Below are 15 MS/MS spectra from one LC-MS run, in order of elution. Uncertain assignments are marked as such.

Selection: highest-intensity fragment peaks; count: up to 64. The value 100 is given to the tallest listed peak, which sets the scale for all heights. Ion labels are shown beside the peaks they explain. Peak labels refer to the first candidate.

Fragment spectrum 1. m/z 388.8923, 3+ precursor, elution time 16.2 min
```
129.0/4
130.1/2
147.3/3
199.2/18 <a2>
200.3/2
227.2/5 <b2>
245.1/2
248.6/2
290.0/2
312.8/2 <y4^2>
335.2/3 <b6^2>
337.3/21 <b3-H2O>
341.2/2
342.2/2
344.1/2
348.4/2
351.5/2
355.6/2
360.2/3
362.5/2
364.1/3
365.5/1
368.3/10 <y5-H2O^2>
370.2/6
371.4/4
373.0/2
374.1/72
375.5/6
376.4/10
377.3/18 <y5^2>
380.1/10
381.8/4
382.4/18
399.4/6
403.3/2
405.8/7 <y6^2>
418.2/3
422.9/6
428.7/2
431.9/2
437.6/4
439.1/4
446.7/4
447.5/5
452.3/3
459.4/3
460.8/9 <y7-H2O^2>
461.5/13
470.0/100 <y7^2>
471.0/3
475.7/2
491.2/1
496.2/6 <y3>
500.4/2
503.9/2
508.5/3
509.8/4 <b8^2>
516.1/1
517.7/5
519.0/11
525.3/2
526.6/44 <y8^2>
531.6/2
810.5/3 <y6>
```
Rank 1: LIKGEKYE[+57.0215]K [favoured] or LIKGEK[+57.0215]YEK [outside chance]
Precursor neutral mass: 1163.655 Da

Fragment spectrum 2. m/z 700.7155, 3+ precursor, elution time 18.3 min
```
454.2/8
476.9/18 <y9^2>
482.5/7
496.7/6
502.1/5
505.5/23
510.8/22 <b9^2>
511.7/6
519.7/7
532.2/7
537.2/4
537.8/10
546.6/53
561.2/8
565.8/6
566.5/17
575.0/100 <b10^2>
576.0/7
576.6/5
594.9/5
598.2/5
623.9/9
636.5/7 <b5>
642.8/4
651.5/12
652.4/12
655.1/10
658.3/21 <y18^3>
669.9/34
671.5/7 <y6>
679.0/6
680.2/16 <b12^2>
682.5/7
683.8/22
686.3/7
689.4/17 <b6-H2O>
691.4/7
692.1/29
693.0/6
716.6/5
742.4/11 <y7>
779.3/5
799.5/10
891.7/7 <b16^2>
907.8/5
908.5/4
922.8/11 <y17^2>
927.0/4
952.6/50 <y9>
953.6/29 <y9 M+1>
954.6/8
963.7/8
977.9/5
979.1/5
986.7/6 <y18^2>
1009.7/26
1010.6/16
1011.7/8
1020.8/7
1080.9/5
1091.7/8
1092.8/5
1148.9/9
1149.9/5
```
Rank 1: KKGQH[+57.0215]AAEIQPLAQSHATK [outside chance] or KK[+57.0215]GQHAAEIQPLAQSHATK [outside chance] or KKGQHAAE[+57.0215]IQPLAQSHATK [outside chance] or K[+57.0215]KGQHAAEIQPLAQSHATK [outside chance]
Precursor neutral mass: 2099.125 Da

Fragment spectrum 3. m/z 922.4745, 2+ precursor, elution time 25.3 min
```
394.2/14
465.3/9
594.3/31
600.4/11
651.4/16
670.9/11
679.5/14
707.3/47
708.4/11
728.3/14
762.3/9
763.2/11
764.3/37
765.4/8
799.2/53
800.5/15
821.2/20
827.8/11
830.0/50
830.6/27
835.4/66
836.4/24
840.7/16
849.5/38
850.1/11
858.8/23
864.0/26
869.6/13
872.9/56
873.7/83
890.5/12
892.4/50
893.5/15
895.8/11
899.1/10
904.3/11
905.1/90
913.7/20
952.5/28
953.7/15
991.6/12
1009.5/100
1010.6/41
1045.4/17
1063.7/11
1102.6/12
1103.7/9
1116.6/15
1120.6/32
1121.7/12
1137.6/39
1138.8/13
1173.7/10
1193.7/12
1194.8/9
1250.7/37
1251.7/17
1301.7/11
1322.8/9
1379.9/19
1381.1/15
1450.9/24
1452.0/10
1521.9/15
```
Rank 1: no peptide assigned
Precursor neutral mass: 1842.934 Da

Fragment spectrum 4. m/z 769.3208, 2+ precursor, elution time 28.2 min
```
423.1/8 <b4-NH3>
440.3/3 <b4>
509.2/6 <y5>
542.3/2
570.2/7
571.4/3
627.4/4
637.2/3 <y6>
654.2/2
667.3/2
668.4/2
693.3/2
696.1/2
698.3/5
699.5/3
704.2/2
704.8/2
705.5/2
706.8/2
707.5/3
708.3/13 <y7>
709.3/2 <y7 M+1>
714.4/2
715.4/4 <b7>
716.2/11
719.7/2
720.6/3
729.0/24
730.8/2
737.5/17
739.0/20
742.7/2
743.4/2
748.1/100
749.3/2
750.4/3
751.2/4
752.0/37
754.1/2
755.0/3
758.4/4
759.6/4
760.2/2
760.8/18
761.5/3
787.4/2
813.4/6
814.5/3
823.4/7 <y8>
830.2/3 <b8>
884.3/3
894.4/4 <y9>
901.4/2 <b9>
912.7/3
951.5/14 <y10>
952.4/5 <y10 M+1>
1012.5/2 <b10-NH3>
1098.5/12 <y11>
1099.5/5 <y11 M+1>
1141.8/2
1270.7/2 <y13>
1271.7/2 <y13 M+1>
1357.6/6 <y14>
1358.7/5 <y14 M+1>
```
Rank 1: [+43.0058]-HSGDFGADAQGAM[+15.9949]SK [probable]
Precursor neutral mass: 1536.627 Da

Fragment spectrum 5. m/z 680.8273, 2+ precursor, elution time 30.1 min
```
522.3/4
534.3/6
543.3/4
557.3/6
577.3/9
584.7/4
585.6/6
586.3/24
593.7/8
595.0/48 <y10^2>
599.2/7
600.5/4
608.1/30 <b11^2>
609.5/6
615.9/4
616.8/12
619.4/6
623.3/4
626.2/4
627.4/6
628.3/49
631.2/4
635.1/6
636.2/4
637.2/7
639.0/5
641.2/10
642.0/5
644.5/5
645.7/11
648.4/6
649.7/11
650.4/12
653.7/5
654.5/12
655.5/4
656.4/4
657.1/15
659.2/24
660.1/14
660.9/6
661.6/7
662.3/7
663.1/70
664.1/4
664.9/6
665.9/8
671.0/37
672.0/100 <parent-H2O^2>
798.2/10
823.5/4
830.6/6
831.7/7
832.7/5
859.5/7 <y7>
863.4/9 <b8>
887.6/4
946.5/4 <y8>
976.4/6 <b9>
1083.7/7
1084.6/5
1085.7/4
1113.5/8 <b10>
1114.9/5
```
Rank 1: GDNQSPIELHTK and a sodium ion in place of a proton (+21.982 Da), position not fixed by the fragments [probable]
Precursor neutral mass: 1359.640 Da

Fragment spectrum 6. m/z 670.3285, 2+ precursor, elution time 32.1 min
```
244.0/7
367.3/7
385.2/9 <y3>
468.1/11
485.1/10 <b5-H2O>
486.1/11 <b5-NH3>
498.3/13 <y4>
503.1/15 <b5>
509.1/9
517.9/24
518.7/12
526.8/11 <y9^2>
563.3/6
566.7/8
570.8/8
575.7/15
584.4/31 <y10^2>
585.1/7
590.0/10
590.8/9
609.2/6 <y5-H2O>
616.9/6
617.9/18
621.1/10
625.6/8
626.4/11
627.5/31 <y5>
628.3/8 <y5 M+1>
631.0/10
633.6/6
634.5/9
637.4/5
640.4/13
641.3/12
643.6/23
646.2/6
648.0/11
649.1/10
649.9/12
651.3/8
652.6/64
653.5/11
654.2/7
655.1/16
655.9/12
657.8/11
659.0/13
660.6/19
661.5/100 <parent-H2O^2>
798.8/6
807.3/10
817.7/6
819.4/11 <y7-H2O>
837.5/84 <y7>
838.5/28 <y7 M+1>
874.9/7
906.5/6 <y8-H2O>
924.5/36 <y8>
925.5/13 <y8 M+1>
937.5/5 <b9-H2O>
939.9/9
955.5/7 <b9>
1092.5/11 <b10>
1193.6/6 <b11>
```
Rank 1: GDN[+0.9840]QSPIELHTK [probable]
Precursor neutral mass: 1338.642 Da

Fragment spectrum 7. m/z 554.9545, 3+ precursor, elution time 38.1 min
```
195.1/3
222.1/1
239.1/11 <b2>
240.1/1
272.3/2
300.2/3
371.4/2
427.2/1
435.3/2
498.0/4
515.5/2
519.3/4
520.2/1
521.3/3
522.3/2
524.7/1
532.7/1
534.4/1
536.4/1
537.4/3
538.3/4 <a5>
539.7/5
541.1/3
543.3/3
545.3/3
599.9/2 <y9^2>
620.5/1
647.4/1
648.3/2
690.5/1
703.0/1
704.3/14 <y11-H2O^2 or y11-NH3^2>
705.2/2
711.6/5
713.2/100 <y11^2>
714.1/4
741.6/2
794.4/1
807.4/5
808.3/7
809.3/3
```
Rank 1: THPETLDKFDK[+57.0215]FK [outside chance] or THPETLDK[+57.0215]FDKFK [outside chance] or THPETLDKFD[+57.0215]KFK [outside chance]
Precursor neutral mass: 1661.842 Da

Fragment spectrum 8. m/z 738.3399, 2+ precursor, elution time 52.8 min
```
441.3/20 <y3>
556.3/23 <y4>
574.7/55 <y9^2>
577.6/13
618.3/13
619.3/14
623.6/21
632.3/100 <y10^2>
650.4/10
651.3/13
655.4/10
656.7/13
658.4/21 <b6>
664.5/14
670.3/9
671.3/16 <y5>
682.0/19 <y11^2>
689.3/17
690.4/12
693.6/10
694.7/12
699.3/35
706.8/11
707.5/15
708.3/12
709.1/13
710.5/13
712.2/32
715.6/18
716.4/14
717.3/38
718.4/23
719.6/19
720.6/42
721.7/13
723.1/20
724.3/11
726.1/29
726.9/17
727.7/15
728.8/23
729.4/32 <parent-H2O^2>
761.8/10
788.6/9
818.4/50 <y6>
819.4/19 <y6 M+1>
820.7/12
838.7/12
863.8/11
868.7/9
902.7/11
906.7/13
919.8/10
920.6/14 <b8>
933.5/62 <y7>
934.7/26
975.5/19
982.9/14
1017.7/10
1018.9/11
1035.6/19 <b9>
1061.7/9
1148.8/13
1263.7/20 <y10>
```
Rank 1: LVDSKN[+0.9840]FDDYMK [secure]
Precursor neutral mass: 1474.665 Da

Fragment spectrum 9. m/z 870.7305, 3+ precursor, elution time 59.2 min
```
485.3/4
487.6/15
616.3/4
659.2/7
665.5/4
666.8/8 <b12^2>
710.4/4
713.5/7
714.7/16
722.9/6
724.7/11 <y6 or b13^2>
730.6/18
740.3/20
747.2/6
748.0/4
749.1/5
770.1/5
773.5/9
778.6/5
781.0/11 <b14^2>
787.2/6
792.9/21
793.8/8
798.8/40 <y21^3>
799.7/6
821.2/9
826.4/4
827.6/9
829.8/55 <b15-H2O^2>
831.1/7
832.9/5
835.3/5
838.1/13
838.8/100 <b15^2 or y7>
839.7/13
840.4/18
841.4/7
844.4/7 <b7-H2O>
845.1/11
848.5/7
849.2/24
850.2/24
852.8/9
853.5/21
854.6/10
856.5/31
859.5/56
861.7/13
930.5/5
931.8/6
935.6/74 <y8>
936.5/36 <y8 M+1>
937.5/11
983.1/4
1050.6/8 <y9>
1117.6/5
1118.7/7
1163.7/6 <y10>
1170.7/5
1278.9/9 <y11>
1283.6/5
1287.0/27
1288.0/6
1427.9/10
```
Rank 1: TDLNHENLKGGDDLDPNYVLSSR plus a calcium ion in place of two protons (+37.947 Da), site not determined [uncertain]
Precursor neutral mass: 2609.170 Da

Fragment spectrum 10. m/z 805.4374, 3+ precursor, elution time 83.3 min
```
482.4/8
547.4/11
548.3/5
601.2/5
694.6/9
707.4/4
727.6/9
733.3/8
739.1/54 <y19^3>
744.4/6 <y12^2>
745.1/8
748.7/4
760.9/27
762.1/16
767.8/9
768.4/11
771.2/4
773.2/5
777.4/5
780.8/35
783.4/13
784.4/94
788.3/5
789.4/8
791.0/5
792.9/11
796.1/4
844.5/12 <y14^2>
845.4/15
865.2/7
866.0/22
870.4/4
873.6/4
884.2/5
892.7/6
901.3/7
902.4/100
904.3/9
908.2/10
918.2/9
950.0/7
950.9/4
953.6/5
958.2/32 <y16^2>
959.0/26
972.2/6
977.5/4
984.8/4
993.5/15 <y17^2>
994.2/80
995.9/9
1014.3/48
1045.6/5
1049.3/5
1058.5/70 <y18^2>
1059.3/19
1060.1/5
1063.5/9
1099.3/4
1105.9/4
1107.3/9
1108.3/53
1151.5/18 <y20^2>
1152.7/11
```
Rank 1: LSVEALNSLTGEFKGK[+57.0215]YYPLK [outside chance] or LSVEALNSLTGEFK[+57.0215]GKYYPLK [outside chance] or LSVEALNSLTGE[+57.0215]FKGKYYPLK [outside chance]
Precursor neutral mass: 2413.290 Da

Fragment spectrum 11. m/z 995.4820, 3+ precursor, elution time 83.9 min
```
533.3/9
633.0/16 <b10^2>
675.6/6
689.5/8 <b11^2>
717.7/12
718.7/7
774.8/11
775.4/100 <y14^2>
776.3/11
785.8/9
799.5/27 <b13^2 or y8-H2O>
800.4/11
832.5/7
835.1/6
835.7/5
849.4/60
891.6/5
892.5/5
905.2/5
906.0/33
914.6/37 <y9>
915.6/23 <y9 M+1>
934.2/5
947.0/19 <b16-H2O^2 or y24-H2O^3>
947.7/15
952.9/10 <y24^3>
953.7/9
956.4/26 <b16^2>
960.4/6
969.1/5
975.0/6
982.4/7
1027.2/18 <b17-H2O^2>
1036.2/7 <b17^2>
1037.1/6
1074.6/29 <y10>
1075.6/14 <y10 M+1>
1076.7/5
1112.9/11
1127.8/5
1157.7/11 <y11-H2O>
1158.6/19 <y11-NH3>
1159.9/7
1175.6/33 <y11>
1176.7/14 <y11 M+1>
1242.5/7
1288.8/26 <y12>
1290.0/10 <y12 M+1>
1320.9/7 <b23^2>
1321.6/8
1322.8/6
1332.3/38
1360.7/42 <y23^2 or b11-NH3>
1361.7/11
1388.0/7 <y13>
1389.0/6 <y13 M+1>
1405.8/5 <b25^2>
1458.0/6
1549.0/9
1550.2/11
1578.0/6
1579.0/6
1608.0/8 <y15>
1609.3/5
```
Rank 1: AGHPFM[+57.0215]WNEHLGYVLTC[+57.0215]PSNLGTGLR [outside chance] or AGHPFMWNE[+57.0215]HLGYVLTC[+57.0215]PSNLGTGLR [outside chance] or AGHPFMWNEH[+57.0215]LGYVLTC[+57.0215]PSNLGTGLR [outside chance]
Precursor neutral mass: 2983.424 Da

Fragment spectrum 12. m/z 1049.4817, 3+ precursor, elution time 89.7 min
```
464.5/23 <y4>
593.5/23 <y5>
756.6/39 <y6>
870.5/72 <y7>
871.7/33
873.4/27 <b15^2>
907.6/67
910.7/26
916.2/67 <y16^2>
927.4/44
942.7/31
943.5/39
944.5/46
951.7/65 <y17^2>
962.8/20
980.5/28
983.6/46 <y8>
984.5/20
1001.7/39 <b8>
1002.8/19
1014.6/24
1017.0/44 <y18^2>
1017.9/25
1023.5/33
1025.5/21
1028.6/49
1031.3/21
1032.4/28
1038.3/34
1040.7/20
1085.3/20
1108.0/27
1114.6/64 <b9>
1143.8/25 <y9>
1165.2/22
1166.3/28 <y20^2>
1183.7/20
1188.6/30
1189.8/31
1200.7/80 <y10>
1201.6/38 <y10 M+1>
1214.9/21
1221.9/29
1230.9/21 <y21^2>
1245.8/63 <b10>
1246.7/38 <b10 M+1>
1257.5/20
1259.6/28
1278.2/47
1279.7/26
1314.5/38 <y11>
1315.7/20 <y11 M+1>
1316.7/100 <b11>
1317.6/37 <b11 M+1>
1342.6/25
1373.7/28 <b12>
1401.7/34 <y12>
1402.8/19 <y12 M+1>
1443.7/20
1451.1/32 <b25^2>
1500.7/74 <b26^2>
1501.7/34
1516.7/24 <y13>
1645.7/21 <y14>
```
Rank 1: LTEDEVEK[+57.0215]LMAGQEDSNGC[+57.0215]INYEAFVK [outside chance] or LTED[+57.0215]EVEKLMAGQEDSNGC[+57.0215]INYEAFVK [outside chance] or LTE[+57.0215]DEVEKLMAGQEDSNGC[+57.0215]INYEAFVK [outside chance] or LTEDEVE[+57.0215]KLMAGQEDSNGC[+57.0215]INYEAFVK [outside chance]
Precursor neutral mass: 3145.423 Da

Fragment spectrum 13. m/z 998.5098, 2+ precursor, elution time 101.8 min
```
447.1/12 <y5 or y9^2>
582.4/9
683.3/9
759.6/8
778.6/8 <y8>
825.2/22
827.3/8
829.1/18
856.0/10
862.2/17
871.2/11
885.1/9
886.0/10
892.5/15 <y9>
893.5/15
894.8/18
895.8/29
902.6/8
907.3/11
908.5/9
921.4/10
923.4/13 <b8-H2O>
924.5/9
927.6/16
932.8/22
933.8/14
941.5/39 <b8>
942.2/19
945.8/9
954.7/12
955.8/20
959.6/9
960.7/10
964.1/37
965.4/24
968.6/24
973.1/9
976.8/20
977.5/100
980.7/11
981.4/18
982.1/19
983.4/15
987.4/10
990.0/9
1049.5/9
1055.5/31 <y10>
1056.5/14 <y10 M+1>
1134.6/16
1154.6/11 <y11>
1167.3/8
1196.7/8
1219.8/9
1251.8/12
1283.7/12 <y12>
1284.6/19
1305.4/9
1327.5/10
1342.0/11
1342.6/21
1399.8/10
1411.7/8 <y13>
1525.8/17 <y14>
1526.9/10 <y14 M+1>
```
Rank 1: [+43.0058]-AKDINQEVYNFLATAGAK [favoured] or AK[+43.0058]DINQEVYNFLATAGAK [outside chance]
Precursor neutral mass: 1995.005 Da

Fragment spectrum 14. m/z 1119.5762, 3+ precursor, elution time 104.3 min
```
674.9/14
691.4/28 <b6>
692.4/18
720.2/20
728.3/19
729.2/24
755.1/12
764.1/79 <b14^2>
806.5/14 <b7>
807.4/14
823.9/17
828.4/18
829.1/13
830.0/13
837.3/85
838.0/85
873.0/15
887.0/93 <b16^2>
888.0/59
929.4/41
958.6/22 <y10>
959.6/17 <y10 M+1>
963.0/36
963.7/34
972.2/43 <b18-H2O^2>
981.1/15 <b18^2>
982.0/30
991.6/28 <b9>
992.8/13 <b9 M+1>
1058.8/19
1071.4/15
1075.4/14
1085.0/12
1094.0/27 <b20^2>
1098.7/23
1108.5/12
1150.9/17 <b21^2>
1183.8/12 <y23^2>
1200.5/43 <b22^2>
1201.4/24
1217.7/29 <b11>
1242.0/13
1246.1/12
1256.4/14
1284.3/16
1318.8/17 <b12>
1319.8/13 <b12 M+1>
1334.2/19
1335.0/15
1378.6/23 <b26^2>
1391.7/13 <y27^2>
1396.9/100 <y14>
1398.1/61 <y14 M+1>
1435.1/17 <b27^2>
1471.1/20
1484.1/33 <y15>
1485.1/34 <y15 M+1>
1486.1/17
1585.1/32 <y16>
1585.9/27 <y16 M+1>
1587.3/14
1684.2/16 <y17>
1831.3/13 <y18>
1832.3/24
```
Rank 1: NFTGRN[+0.9840]DANPETHAFVTSPEIVTALAIAGTLK [uncertain] or NFTGRNDAN[+0.9840]PETHAFVTSPEIVTALAIAGTLK [outside chance] or N[+0.9840]FTGRNDANPETHAFVTSPEIVTALAIAGTLK [outside chance]
Precursor neutral mass: 3355.707 Da

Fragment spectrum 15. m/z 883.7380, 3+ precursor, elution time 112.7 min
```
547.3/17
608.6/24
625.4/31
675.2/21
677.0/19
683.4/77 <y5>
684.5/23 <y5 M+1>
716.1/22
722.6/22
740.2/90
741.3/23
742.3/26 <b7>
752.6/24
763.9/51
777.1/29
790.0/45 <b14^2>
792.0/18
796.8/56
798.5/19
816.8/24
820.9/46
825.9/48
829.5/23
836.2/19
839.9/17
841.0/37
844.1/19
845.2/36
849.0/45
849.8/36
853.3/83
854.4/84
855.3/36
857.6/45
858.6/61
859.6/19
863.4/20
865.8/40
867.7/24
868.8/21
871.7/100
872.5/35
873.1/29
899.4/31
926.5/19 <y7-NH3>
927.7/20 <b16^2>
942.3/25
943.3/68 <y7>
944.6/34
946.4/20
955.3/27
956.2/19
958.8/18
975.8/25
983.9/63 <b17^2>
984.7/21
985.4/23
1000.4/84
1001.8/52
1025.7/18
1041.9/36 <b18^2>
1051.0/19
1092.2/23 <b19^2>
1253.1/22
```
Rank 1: ATAEQLKTVM[+57.0215]DDFAQFLDTC[+57.0215]C[+57.0215]K [outside chance] or ATAEQLKTVMD[+57.0215]DFAQFLDTC[+57.0215]C[+57.0215]K [outside chance] or ATAEQLKTVMDD[+57.0215]FAQFLDTC[+57.0215]C[+57.0215]K [outside chance] or ATAEQLKTVMDDFAQFLD[+57.0215]TC[+57.0215]C[+57.0215]K [outside chance]
Precursor neutral mass: 2648.192 Da

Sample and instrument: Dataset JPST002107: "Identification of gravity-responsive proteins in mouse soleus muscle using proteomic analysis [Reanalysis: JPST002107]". Taxonomy: Mus musculus. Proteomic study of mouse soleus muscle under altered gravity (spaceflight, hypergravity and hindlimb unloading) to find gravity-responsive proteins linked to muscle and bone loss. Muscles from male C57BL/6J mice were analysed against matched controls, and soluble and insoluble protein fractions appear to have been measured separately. Experimental condition: strain: C57BL/6J; material: soleus muscle; treatment: hypergravity. The enzyme used for digestion was trypsin. The mass spectrometer was LTQ Orbitrap Elite. Fragment tolerance: 0.5 m/z.